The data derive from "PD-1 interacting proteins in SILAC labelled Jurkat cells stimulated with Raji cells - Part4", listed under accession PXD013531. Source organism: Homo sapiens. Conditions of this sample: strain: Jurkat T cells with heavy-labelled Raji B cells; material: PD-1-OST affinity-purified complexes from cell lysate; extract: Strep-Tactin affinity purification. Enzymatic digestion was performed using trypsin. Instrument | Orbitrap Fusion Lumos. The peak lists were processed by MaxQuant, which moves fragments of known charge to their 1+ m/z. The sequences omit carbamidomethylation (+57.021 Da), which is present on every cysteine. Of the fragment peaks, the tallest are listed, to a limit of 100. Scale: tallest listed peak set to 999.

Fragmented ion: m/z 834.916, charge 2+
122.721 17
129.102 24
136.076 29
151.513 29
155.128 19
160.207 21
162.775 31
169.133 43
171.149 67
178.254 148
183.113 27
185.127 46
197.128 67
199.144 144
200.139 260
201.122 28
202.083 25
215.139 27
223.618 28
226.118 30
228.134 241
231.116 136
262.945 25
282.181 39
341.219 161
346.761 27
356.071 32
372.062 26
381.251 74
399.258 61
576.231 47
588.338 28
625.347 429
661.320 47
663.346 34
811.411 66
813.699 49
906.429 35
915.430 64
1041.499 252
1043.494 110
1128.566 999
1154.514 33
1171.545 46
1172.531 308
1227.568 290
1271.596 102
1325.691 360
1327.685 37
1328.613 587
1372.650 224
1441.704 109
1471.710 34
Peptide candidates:
#1 NLLTGETEADPEMIK[Label:13C(6)15N(2)] (prob. 99%)
Mods: a heavy SILAC label on K15; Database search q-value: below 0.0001; Protein: Putative lipid scramblase CLPTM1 (CLPTM1, O96005); Residues: 210-224; Taxon: Homo sapiens; Residues the ladder does not order: N1-L2, G5-E6, T7-E8, A9-D10, P11-I14
Matched peaks: y1 (155.128), a2 (200.139), b2 (228.134), b3 (341.219), y5 (625.347), y7 (811.411), y9 (1041.499), y11 (1227.568), y12 (1328.613), y13 (1441.704)